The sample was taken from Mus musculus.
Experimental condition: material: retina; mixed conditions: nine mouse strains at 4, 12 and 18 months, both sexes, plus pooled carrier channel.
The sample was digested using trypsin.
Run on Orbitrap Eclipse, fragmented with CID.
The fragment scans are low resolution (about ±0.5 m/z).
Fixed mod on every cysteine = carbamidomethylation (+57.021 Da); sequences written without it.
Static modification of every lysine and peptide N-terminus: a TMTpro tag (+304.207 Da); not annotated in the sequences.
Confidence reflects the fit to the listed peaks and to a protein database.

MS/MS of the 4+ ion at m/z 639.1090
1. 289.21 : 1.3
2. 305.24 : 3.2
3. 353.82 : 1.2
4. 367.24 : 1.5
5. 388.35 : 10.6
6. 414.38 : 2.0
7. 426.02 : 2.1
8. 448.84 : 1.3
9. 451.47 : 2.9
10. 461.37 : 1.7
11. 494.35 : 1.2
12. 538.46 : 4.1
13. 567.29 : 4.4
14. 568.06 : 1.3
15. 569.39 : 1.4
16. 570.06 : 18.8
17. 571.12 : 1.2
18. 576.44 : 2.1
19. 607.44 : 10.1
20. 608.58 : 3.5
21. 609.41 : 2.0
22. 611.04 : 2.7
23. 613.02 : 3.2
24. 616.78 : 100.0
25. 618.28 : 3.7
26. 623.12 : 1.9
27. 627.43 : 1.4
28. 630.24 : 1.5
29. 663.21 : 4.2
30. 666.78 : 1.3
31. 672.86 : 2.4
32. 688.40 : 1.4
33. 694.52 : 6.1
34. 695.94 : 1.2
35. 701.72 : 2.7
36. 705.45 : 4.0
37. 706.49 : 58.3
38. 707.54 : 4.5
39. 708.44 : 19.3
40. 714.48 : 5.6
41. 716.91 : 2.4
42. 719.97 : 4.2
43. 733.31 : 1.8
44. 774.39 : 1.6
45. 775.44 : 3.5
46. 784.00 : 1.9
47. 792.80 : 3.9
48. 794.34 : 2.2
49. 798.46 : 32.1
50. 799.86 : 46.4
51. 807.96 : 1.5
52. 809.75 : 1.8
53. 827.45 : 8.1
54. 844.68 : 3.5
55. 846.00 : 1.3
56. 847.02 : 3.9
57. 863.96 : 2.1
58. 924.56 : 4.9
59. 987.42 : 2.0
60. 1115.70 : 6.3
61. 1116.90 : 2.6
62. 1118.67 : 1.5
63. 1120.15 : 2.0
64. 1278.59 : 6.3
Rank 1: FDFLCQYHKPASK
Conf.: near certain
Also possible: -
Chemical formula: C100[13C]21H184N22[15N]6O29S | Explained intensity: 58% | Bond coverage: 10 of 12 | Protein match: Obg-like ATPase 1 (Ola1, Q9CZ30) | Protein positions: 71-83 | Neutral mass: 2552.407 Da | Order not fixed by the main ion series: F1-D2, C5-Q6
Fragment matches: [(305.24, "y3(2+)"), (451.47, "y1"), (538.46, "y2"), (567.29, "b2"), (570.06, "y5(2+)"), (616.78, "b9(3+)"), (663.21, "y11(3+)"), (706.49, "y4"), (707.54, "y4 13C"), (708.44, "b8(2+)"), (714.48, "b3"), (719.97, "y7(2+)"), (827.45, "b4"), (863.96, "y9(2+)"), (924.56, "b9(2+)"), (1115.70, "b6"), (1116.90, "b6 13C"), (1278.59, "b7")]